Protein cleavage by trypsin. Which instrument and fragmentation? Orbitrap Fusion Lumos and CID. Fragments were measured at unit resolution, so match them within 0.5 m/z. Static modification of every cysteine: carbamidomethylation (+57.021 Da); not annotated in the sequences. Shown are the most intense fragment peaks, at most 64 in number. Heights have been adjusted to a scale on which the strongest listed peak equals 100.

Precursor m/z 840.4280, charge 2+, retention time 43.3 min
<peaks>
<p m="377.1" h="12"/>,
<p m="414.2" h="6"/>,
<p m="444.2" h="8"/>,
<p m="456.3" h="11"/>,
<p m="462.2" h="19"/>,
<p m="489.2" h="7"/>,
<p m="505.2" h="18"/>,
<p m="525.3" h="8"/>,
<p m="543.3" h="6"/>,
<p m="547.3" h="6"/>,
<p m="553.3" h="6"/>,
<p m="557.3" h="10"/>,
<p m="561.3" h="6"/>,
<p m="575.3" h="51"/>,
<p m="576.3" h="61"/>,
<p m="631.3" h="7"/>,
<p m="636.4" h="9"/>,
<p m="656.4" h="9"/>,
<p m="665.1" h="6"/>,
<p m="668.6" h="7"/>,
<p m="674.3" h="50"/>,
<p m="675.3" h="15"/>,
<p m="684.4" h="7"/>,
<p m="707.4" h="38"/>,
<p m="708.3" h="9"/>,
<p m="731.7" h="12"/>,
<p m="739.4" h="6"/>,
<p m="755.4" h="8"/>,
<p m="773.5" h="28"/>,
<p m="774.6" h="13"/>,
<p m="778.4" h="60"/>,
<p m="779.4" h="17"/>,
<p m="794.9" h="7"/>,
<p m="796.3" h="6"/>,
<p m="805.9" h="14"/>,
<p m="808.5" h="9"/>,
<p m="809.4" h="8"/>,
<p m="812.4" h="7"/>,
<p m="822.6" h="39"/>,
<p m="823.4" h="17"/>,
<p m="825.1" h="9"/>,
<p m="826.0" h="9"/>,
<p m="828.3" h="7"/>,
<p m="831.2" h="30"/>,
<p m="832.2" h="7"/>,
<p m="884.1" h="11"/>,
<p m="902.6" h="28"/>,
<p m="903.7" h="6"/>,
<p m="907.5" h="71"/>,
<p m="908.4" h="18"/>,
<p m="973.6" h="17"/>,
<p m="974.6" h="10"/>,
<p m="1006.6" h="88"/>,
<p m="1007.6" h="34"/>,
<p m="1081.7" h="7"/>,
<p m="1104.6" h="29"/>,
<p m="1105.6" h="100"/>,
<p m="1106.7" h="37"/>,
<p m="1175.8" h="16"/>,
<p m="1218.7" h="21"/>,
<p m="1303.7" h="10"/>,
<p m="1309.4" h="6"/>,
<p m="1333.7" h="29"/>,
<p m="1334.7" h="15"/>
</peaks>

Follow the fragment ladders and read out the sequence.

The uncharged mass of the precursor at m/z 840.4280 (2+) is 1678.841 Da.

y-ion ladder, read starting at the C-terminus, from H2O plus a proton (19.018):
y? 377.1: +358.1 = a gap, not read here
y? 505.2: +128.1 = K/Q
y? 576.3: +71.1 = A
y? 707.4: +131.1 = M
y? 778.4: +71.0 = A
y? 907.5: +129.1 = E
y? 1006.6: +99.1 = V
y? 1105.6: +99.0 = V
y? 1218.7: +113.1 = L/I
y? 1333.7: +115.0 = D
Mass difference, last y ion to MH+: 346.1 = a gap (could be C(+57.02) + W, in either order)

b-ion series, N-terminus onward, starting at 1.007 (a proton):
b? 462.2: +461.2 = a gap, not read here
b? 575.3: +113.1 = L/I
b? 674.3: +99.0 = V
b? 773.5: +99.2 = V
b? 902.6: +129.1 = E
b? 973.6: +71.0 = A
b? 1104.6: +131.0 = M
b? 1303.7: +199.1 = a gap (could be A + K/Q, in either order)
From the final b ion to the full peptide (MH+, water subtracted): 358.1 = a gap, not read here

Together the steps give [346.1 Da]DLVVEAMA(K/Q)[358.1 Da], with each open stretch written as its mass. L stands for leucine or isoleucine, which have the same mass.

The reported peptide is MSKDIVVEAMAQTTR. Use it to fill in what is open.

MSK weighs 346.167, for the gap of 346.1.
TTR weighs 358.196, for the gap of 358.1.
Calculated mass 1678.838 Da; observed 1678.841 Da.

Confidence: 99%
Peak identities: {"y3": 377.1, "y4": 505.2, "y5": 576.3, "y6": 707.4, "y7": 778.4, "y8": 907.5, "y9": 1006.6, "y10": 1105.6, "y11": 1218.7, "y12": 1333.7, "y13²⁺": 731.7, "b4": 462.2, "b5": 575.3, "b6": 674.3, "b7": 773.5, "b8": 902.6, "b9": 973.6, "b10": 1104.6, "b12": 1303.7, "b4-H2O": 444.2, "b5-H2O": 557.3, "b6-H2O": 656.4, "b7-H2O": 755.4, "a5": 547.3, "p-H2O²⁺": 831.2, "b6+i": 675.3, "y6+i": 708.3, "b7+i": 774.6, "y7+i": 779.4, "b8+i": 903.7, "y8+i": 908.4, "b9+i": 974.6, "y9+i": 1007.6, "y10+i": 1106.7, "y12+i": 1334.7}